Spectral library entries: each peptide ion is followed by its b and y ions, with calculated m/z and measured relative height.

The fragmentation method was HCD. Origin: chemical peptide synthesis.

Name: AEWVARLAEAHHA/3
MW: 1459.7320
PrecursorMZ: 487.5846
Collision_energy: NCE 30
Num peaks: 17
201.087 29 b2
227.114 29 y2
318.148 2 y6^2
357.190 2 b6^2
364.173 3 y3
387.166 5 b3
435.210 5 y4
452.741 5 y8^2
488.260 48 y9^2
537.794 50 y10^2
564.253 5 y5
630.833 100 y11^2
635.290 2 y6
686.349 5 b12^2
695.355 12 y12^2
826.457 5 b7
897.494 4 b8

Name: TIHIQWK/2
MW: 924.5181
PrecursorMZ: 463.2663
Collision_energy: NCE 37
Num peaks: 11
147.113 36 y1
215.139 6 b2
333.192 61 y2
352.198 63 b3
356.200 100 y5^2
412.742 4 y6^2
461.251 29 y3
465.282 10 b4
574.335 37 y4
593.341 4 b5
711.394 28 y5

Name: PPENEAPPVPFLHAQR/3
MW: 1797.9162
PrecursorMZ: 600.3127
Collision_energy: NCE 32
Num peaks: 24
175.119 10 y1
195.113 2 b2
256.140 8 y4^2
303.178 3 y2
312.682 4 y5^2
324.155 1 b3
374.215 11 y3
386.217 5 y6^2
434.743 57 y7^2
438.198 3 b4
511.274 23 y4
567.241 14 b5
581.330 7 y10^2
624.358 21 y5
638.278 100 b6
713.362 1 b13^2
735.331 7 b7
771.426 17 y6
851.439 5 y15^2
868.479 87 y7
931.452 23 b9
967.547 4 y8
1064.600 4 y9
1175.573 1 b11

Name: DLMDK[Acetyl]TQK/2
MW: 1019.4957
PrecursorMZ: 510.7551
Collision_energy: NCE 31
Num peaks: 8
147.113 6 y1
229.118 34 b2
275.171 6 y2
376.219 14 y3
396.700 12 y6^2
546.325 21 y4
661.352 64 y5
792.392 100 y6

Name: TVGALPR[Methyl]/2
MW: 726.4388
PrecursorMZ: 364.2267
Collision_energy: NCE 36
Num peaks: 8
189.135 16 y1
201.123 11 b2
258.145 3 b3
286.187 17 y2
399.271 6 y3
470.309 6 y4
527.330 100 y5
626.398 3 y6